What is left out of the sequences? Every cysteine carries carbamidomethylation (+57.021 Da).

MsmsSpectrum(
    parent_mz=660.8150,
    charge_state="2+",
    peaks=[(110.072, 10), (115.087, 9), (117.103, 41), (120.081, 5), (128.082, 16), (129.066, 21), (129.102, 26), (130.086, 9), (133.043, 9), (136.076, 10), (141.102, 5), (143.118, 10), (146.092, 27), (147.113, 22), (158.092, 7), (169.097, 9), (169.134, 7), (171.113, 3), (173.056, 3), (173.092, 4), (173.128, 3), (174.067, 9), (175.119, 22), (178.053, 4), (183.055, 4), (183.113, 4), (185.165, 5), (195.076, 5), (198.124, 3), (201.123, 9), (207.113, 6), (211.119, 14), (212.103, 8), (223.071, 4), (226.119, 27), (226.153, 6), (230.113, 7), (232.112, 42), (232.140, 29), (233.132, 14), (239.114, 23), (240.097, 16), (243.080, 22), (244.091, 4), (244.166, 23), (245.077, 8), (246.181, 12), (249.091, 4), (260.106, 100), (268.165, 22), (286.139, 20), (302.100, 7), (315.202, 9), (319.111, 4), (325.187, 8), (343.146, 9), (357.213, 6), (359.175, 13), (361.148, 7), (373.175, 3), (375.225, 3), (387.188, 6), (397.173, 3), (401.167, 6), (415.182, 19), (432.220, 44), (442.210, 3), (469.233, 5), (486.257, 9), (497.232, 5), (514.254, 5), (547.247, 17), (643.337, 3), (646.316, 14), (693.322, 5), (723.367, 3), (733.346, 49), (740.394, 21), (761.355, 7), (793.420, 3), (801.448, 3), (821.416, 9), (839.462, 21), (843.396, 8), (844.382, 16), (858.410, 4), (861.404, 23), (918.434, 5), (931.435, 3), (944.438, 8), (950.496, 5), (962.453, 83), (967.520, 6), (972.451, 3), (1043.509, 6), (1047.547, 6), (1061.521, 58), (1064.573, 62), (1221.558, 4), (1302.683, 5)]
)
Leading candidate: VCVTQSVDAEGR
Chance of being right: 99%
Formula: C52H89N17O21S
Calculated mass: 1319.6140 Da
Bonds covered: 10 of 11
Cleavage: one end was not made by the enzyme
Order not fixed by the main ion series: A9-E10
Peak annotations: 175.119 y1; 232.140 y2; 432.220 y4; 547.247 y5; 646.316 y6; 733.346 y7; 861.404 y8; 962.453 y9; 1061.521 y10; 1221.558 y11; 260.106 b2; 359.175 b3; 158.092 y1-NH3; 843.396 y8-H2O; 844.382 y8-NH3; 944.438 y9-H2O; 1043.509 y10-H2O; 442.210 b4-H2O; 232.112 a2; 286.139 internal-VDA; 415.182 internal-VDAE; 133.043 immonium C(cam)

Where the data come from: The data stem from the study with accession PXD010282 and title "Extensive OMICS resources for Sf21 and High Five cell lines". Species listed for the study: Spodoptera frugiperda and Trichoplusia ni. Experimental condition: strain: Sf21; material: cells; extract: tryptic peptides, high pH reversed-phase prefractionated; method: MaxQuant Andromeda peak list, HCD FTMS. Cleaved with trypsin. Fragment peaks have been charge-reduced to 1+ wherever their charge could be determined.